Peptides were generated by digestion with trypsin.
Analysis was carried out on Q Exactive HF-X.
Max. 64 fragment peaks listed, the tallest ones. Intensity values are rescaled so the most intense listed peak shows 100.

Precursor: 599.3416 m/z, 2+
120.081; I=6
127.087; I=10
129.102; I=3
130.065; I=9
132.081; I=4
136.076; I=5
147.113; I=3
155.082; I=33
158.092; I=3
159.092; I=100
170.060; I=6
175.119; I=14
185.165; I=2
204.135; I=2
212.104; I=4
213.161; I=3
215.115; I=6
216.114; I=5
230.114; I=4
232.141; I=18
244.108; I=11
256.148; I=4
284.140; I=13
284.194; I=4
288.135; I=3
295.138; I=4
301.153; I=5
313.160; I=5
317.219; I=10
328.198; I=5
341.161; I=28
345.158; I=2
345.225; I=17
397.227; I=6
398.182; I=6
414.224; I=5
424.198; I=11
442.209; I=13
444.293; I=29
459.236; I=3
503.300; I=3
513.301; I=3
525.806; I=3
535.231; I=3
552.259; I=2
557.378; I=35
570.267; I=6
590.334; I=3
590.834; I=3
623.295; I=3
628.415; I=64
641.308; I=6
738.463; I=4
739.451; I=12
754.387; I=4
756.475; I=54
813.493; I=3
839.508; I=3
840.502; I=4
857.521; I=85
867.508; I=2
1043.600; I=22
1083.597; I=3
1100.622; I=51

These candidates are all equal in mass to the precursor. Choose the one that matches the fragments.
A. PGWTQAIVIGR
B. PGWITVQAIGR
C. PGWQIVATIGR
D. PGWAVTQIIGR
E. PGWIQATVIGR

Best fit: A
Per candidate, the matched b and y ions number 16 for A, 8 for B, 8 for C, 8 for D and 10 for E.

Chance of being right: 99%
Annotation: 175.119 y(1) | 232.141 y(2) | 345.225 y(3) | 444.293 y(4) | 557.378 y(5) | 628.415 y(6) | 756.475 y(7) | 857.521 y(8) | 1043.600 y(9) | 1100.622 y(10) | 155.082 b(2) | 341.161 b(3) | 442.209 b(4) | 570.267 b(5) | 641.308 b(6) | 754.387 b(7) | 158.092 y(1)-NH3 | 215.115 y(2)-NH3 | 328.198 y(3)-NH3 | 739.451 y(7)-NH3 | 839.508 y(8)-H2O | 840.502 y(8)-NH3 | 513.301 y(9)-H2O++ | 1083.597 y(10)-NH3 | 424.198 b(4)-H2O | 552.259 b(5)-H2O | 623.295 b(6)-H2O | 127.087 a(2) | 590.334 precursor-H2O++ | 590.834 precursor-NH3++ | 185.165 int. IV-CO | 212.104 int. TQ-H2O | 213.161 int. IV | 216.114 int. GW-CO | 230.114 int. TQ | 244.108 int. GW | 288.135 int. WT | 301.153 int. TQA | 345.158 int. GWT | 159.092 imm W